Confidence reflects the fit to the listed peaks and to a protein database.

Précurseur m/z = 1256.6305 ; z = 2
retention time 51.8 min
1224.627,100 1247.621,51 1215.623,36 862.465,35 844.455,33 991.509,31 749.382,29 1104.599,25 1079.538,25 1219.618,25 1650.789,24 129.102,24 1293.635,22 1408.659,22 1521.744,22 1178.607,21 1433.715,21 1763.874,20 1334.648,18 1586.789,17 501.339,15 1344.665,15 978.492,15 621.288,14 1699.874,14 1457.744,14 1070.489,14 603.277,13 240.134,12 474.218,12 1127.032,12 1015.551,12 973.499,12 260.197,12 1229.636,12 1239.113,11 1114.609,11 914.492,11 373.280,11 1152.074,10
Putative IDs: {"EKSEFKLELDDVTSNM[+15.9949]EQIIK": "99%"}
Elemental formula: C108H178N26O40S | Calculated mass: 2511.2414 Da | Precursor error: +2.0 ppm | Cleavages seen: 13 of 20 | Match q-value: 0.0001 | Measured neutral mass: 2511.246 Da | Order not shown by the fragments: E1-E4, S14-E17, I20-K21
Peak assignments: prec-CH4SO^2 at 1224.63, prec-H2O^2 at 1247.62, b7 at 862.47, b7-H2O at 844.46, b8 at 991.51, b6 at 749.38, b9 at 1104.60, y9 at 1079.54, b10 at 1219.62, y14 at 1650.79, y1-H2O at 129.10, y11 at 1293.64, y12 at 1408.66, y13 at 1521.74, y10 at 1178.61, b12 at 1433.72, y15 at 1763.87, b11 at 1334.65, y14-CH4SO at 1586.79, y4 at 501.34, y12-CH4SO at 1344.67, y8 at 978.49, b5 at 621.29, y15-CH4SO at 1699.87, y13-CH4SO at 1457.74, b18^2 at 1070.49, b5-H2O at 603.28, b2-H2O at 240.13, b4 at 474.22, b19^2 at 1127.03, b8-H2O at 973.50, y2 at 260.20, y11-CH4SO at 1229.64, y10-CH4SO at 1114.61, y8-CH4SO at 914.49, y3 at 373.28

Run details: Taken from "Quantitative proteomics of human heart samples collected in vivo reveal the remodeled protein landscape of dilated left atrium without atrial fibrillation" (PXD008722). Origin (species): Homo sapiens. Experimental condition: material: right atrium biopsy; clinical group: mitral valve regurgitation; fraction: 8. The peptides come from proteins digested with trypsin. The instrument was Q Exactive, and the fragmentation method was HCD.